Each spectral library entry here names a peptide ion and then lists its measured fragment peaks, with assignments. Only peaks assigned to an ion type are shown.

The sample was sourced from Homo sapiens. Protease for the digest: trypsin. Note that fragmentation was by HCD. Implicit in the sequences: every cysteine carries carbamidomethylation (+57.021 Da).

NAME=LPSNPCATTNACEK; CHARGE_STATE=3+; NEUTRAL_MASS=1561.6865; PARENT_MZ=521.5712
#Product m/z	rel_int	Ion
129.103	34	y1-H2O
130.087	19	y1-NH3
133.043	24	C(cam) immonium
147.113	28	y1
183.149	25	a2
185.092	28	internal-PS
211.144	22	b2
258.091	19	internal-PC
299.135	32	internal-PSN
329.127	16	internal-PCA
412.221	56	b4
436.187	47	y3
507.223	52	y4
567.240	42	y10-H2O(2+)
604.240	19	y5-NH3
621.266	88	y5
669.300	31	b6
722.315	100	y6
740.340	28	b7
823.363	64	y7
894.399	23	y8
How sure: 0.99

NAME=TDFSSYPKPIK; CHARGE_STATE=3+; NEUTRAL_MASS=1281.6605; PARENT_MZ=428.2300
#Product m/z	rel_int	Ion
189.087	47	a2
217.081	35	b2
357.249	79	y3
416.750	11	y7(2+)
436.292	11	internal-PKPI
460.264	33	y8(2+)
533.799	26	y9(2+)
582.395	100	y5
591.311	15	y10(2+)
745.464	26	y6
832.495	60	y7
919.524	64	y8
How sure: 0.99

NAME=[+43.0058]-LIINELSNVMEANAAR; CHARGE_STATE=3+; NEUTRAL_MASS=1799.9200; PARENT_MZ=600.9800
#Product m/z	rel_int	Ion
129.102	34	a1
157.096	40	b1
173.128	14	internal-LS-CO
175.118	29	y1
199.180	14	internal-II-CO
201.122	18	internal-LS
227.174	8	internal-II
228.134	13	internal-IN
244.092	17	internal-NE
270.180	41	b2
339.163	7	internal-INE-H2O
341.216	7	internal-IIN
357.174	31	internal-INE
383.263	11	b3
431.235	16	y4
470.258	9	internal-IINE
502.271	50	y5
626.347	18	b5
631.312	67	y6
762.351	100	y7
861.419	17	y8
975.465	11	y9
1062.492	41	y10
1175.575	12	y11
How sure: 0.99

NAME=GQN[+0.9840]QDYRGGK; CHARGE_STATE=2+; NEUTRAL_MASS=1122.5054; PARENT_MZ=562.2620
#Product m/z	rel_int	Ion
129.102	43	y1-H2O
130.086	16	y1-NH3
147.113	33	y1
169.061	51	b2-NH3
186.088	63	b2
204.134	21	y2
403.202	23	y7-H2O(2+)
403.695	40	y7-NH3(2+)
412.207	32	y7(2+)
469.721	71	y8(2+)
524.745	16	y9-H2O(2+)
525.237	19	y9-NH3(2+)
580.322	35	y5
695.349	46	y6
823.406	24	y7
938.434	100	y8
How sure: 0.99